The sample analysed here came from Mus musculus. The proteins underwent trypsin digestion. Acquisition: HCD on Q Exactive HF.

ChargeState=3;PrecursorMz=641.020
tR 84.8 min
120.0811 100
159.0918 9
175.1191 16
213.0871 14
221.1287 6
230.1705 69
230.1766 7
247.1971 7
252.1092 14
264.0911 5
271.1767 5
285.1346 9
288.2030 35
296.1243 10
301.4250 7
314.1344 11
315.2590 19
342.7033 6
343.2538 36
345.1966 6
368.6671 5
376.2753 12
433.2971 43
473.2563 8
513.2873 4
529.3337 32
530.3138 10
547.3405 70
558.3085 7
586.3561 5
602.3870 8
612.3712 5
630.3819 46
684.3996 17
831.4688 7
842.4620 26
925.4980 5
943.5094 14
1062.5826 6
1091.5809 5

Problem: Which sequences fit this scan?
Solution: (tmt)-IWTPDTFFHNGK(tmt)
Probability correct: 99%

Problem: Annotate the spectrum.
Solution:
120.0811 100 [imm(F)]
159.0918 9 [imm(W)]
175.1191 16 [?]
213.0871 14 [int(PD)]
221.1287 6 [?]
230.1705 69 [intact tag]
230.1766 7 [?]
247.1971 7 [?]
252.1092 14 [int(HN)]
264.0911 5 [?]
271.1767 5 [?]
285.1346 9 [int(FH)]
288.2030 35 [?]
296.1243 10 [int(TPD-H2O)]
301.4250 7 [?]
314.1344 11 [int(TPD)]
315.2590 19 [a1]
342.7033 6 [y4^2]
343.2538 36 [b1]
345.1966 6 [?]
368.6671 5 [?]
376.2753 12 [y1]
433.2971 43 [y2]
473.2563 8 [?]
513.2873 4 [?]
529.3337 32 [b2]
530.3138 10 [y3-NH3]
547.3405 70 [y3]
558.3085 7 [?]
586.3561 5 [?]
602.3870 8 [a3]
612.3712 5 [b3-H2O]
630.3819 46 [b3]
684.3996 17 [y4]
831.4688 7 [y5]
842.4620 26 [b5]
925.4980 5 [b6-H2O]
943.5094 14 [b6]
1062.5826 6 [?]
1091.5809 5 [?]

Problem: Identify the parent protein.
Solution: Gamma-aminobutyric acid receptor subunit alpha-1 (Gabra1, P62812), residues 120 to 131; the same sequence is also encoded elsewhere (other genes: 4).

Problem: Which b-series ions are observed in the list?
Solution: b1, b2, b3, b5 and b6.

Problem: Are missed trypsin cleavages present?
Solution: Missed cleavages: none.